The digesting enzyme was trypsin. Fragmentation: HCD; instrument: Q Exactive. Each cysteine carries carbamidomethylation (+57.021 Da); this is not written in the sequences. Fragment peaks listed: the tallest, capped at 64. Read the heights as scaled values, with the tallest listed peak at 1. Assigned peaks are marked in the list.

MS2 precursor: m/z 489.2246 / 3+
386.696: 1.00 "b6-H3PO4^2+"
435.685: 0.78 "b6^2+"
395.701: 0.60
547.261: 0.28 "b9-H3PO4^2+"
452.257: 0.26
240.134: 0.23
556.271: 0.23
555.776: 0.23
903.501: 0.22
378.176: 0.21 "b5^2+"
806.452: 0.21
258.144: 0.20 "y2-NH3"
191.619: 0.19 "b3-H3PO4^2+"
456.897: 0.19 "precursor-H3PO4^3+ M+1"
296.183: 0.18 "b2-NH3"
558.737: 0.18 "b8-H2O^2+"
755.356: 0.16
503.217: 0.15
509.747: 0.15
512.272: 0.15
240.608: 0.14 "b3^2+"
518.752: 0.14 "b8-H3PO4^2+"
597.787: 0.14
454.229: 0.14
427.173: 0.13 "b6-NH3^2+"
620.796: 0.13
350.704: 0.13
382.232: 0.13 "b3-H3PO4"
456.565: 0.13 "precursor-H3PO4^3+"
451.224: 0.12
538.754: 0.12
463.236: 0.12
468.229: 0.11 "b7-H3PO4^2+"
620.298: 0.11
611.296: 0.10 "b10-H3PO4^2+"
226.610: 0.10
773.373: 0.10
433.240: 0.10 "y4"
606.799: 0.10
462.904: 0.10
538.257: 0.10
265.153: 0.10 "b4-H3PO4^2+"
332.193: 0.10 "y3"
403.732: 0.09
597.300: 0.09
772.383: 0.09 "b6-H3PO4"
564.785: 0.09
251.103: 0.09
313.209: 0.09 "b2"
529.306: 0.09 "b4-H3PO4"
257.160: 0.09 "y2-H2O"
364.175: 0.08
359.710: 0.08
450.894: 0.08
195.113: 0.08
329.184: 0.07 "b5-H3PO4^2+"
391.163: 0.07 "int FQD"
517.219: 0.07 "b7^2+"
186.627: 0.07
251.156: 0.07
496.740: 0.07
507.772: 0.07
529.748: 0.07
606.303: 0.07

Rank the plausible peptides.
RRS(ph)FQDYTGQK 99%

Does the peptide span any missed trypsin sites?
The number of missed sites is 2: after R1 and R2.

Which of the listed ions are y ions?
y3 and y4.

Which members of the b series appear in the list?
b2, b3, b5, b6 and b7.